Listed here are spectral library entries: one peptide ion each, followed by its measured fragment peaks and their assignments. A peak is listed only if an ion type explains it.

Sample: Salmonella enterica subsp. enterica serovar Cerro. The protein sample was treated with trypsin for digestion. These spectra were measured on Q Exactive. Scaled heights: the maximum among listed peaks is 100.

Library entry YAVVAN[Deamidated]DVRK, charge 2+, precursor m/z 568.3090
84.081	13	imm. K-NH3
129.102	16	y1-H2O
136.076	47	imm. Y
147.113	4	y1
171.112	7	internal-AV
171.149	18	internal-VV-CO
199.143	6	internal-VV
207.113	42	a2
235.107	100	b2
334.175	32	b3
402.281	38	y3
517.309	15	y4
632.334	13	y5
703.372	41	y6
802.440	19	y7
Certainty: almost certain, 99%

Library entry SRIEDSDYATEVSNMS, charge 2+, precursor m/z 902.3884
136.076	20	imm. Y
173.092	4	internal-AT
202.081	33	internal-SN
213.087	4	internal-TE-H2O
218.096	11	internal-NM-CO
231.096	16	internal-TE
237.090	24	y2
246.090	15	internal-NM
301.151	12	internal-VSN
333.123	17	y3-H2O
483.713	4	b8^2
486.270	8	b4
519.227	4	b9^2
520.206	5	y5-NH3
560.747	32	b10-H2O^2
569.755	9	b10^2
601.291	34	b5
625.270	32	b11-H2O^2
674.799	4	b12-H2O^2
803.350	60	b7
849.872	9	b15^2
966.415	38	b8
1009.453	17	a9
1037.452	46	b9
1110.511	5	a10
1120.492	22	b10-H2O
1138.496	27	b10
1239.548	14	a11
1249.552	9	b11-H2O
1267.542	100	b11
1366.607	38	b12
1435.618	8	b13-H2O
1453.632	11	b13
1567.689	18	b14
Certainty: almost certain, 99%

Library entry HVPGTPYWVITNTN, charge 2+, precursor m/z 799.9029
110.072	55	imm. H
133.061	15	y1
136.076	14	imm. Y
159.091	21	imm. W
187.144	6	internal-IT-CO
197.129	11	internal-VP
209.140	100	a2
215.138	7	internal-IT
216.098	62	y2-H2O
217.082	15	y2-NH3
234.108	36	y2
237.135	96	b2
299.135	7	internal-TNT-H2O
317.146	15	internal-TNT
330.140	20	y3-H2O
331.124	14	y3-NH3
431.186	15	y4-H2O
432.173	14	y4-NH3
447.203	16	internal-PYW
469.729	15	b8^2
492.254	10	b5
516.245	7	internal-PGTPY
546.270	24	internal-PYWV
659.357	12	internal-PYWVI
702.325	14	internal-PGTPYW
752.371	21	b7
938.449	37	b8
1037.519	25	b9
1150.611	21	b10
Certainty: almost certain, 99%

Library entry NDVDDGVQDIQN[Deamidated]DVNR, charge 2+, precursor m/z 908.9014
129.103	5	internal-GV-CO
157.097	3	internal-GV
158.093	4	y1-NH3
175.119	25	y1
187.107	6	internal-DV-CO
202.082	22	a2
215.103	7	internal-DV
230.077	78	b2
231.060	6	internal-DD
244.092	5	internal-QD
272.133	5	y2-NH3
288.081	7	internal-DDG
289.162	9	y2
311.136	6	b3-H2O
312.119	9	b3-NH3
329.145	41	b3
330.130	7	internal-DVD
387.150	17	internal-VDDG
388.229	47	y3
444.170	7	b4
503.256	100	y4
599.198	7	b6-NH3
601.261	7	y5-NH3
616.222	9	b6
618.285	78	y5
728.334	6	y6-H2O
729.323	21	y6-NH3
746.341	44	y6
859.429	46	y7
974.454	51	y8
1084.494	9	y9-H2O
1085.485	42	y9-NH3
1102.511	56	y9
1373.630	17	y12
1488.654	33	y13
1489.655	36	y13+i
Certainty: almost certain, 99%

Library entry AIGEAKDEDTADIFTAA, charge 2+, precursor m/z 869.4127
120.081	42	imm. F
145.097	10	internal-TA-CO
157.134	42	a2
161.092	9	y2
173.092	23	internal-TA
185.128	25	b2
200.139	3	internal-AK
201.123	11	internal-DI-CO
221.129	8	internal-FT-CO
229.118	7	internal-DI
231.113	22	internal-FT-H2O
233.164	12	internal-IF-CO
242.149	7	b3
249.123	18	internal-FT
258.108	4	internal-GEA
261.159	8	internal-IF
262.139	9	y3
343.199	3	a4
371.192	7	b4
391.199	7	y4-H2O
409.208	4	y4
442.227	4	b5
515.739	7	b10^2
599.767	12	b12-H2O^2
608.769	49	b12^2
665.307	3	b13^2
685.353	4	b7
814.395	11	b8
929.428	12	b9
1030.477	3	b10
1035.463	3	y10-H2O
1198.530	7	b12-H2O
1216.532	100	b12
1311.615	4	b13-H2O
1329.618	14	b13
Certainty: almost certain, 99%